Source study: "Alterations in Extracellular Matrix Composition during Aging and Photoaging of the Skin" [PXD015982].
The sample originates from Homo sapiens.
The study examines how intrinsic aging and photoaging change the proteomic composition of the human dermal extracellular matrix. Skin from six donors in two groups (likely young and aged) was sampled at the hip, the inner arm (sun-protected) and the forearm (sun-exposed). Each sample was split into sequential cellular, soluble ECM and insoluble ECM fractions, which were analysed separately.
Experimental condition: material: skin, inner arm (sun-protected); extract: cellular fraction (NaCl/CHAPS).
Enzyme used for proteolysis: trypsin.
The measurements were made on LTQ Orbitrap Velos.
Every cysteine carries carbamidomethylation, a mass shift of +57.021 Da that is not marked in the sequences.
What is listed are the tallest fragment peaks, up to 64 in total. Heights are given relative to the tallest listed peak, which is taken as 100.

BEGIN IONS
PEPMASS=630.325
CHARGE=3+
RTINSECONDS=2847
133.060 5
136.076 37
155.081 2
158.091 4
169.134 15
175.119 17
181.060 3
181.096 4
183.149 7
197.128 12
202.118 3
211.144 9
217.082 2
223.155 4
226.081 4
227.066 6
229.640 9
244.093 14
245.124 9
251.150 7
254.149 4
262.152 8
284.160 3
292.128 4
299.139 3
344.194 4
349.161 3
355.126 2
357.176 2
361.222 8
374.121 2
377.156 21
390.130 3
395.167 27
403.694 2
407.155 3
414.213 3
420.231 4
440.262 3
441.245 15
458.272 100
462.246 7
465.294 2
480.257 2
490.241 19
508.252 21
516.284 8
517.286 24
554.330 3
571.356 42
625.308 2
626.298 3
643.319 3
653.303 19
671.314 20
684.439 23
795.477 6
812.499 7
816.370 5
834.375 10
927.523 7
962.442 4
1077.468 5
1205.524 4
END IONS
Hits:
  EQHLYYQDQLLPVSR (very high)
PTMs: none; Share of listed intensity explained: 85%; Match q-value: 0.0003; Measured neutral mass: 1887.953 Da; Order not fixed by the main ion series: E1-H3
Annotated peaks:
458.27: y4
571.36: y5
136.08: immonium Y
395.17: b3
684.44: y6
377.16: b3-18
508.25: b4
671.31: b5
490.24: b4-18
653.30: b5-18
175.12: y1
169.13: PV-28 internal
441.25: y4-17
244.09: QD internal
197.13: PV internal
834.38: b6
229.64: y4(2+)
245.12: y2-17
211.14: LP internal
361.22: y3
262.15: y2
251.15: HL internal
927.52: y8
812.50: y7
183.15: LP-28 internal
795.48: y7-17
1077.47: b8
816.37: b6-18
962.44: b7
292.13: YQ internal
223.16: HL-28 internal
158.09: y1-17
344.19: y3-17
1205.52: b9
407.16: YQD internal
440.26: y4-18
284.16: PVS internal
643.32: a5
414.21: HLY internal
554.33: y5-17
480.26: a4
357.18: DQL internal